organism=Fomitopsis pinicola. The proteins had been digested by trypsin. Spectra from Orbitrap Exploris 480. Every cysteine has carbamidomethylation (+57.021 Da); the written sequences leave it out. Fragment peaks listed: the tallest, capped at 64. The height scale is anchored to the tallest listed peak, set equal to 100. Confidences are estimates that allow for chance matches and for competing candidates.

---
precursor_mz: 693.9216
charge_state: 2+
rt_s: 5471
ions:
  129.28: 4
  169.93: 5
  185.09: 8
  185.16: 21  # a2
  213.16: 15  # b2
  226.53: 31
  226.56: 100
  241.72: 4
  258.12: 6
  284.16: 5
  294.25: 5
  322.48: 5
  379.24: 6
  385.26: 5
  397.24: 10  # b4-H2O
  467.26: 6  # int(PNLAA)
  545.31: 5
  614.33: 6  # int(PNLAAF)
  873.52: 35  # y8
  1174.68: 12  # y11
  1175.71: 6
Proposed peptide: VITTVPNLAAFLK
Match confidence: 60%
Alternatives: anything else, 40%